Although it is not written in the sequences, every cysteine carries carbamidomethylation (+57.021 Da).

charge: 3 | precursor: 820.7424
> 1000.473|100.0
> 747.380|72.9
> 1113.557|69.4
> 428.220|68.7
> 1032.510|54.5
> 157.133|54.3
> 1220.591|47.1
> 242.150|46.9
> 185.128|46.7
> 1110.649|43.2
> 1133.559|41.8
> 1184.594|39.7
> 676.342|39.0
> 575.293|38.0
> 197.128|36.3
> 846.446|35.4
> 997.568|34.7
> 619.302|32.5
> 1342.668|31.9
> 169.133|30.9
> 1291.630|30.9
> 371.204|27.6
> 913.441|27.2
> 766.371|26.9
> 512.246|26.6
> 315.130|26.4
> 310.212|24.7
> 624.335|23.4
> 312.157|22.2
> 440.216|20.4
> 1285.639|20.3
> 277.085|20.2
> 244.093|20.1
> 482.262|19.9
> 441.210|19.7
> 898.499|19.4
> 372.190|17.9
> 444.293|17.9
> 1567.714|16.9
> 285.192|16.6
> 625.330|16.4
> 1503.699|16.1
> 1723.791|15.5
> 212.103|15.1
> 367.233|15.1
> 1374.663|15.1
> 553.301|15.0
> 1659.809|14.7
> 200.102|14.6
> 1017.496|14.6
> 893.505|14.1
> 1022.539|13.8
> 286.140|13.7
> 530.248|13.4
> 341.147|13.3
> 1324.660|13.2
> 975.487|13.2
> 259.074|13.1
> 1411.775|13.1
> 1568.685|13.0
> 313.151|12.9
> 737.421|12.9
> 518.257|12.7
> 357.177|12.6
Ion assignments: 371.204 -> y3 +HSK, 575.293 -> y5 +FG, 676.342 -> y6 +T, 747.380 -> y7 +A, 846.446 -> y8 +V, 975.487 -> y9 +E, 1032.510 -> y10 +G, 1133.559 -> y11 +T, 1220.591 -> y12 +S, 1291.630 -> y13 +A, 1567.714 -> y15 +EM(+15.99), 1723.791 -> y17 +GV, 185.128 -> b2 +LA, 242.150 -> b3 +G, 624.335 -> b7, 737.421 -> b8 +L, 893.505 -> b10 +GV, 1022.539 -> b11 +E, 1374.663 -> y14-64, 1503.699 -> y15-64, 157.133 -> a2, 169.133 -> internal-PV-28, 197.128 -> internal-PV, 200.102 -> internal-AGA, 244.093 -> internal-GAD, 259.074 -> internal-EM(+15.99)-18, 277.085 -> internal-EM(+15.99), 286.140 -> internal-GVE, 310.212 -> internal-PVL, 312.157 -> internal-DPV, 315.130 -> internal-AGAD, 341.147 -> internal-GADP, 357.177 -> internal-GEVA, 367.233 -> internal-PVLG
First choice: LAGADPVLGVEM(+15.99)ASTGEVATFGHSK 99%
Molecular formula: C106H170N28O37S
Precursor error: +2.1 ppm
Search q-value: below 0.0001
Species: Saccharomyces cerevisiae
Precursor neutral mass: 2459.205 Da

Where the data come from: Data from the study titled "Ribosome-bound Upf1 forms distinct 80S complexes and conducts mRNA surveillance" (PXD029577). The sample derives from Saccharomyces cerevisiae. Experimental condition: method: Orbitrap Fusion Lumos, C-terminal FLAG tag dataset. The peptides result from digestion with trypsin.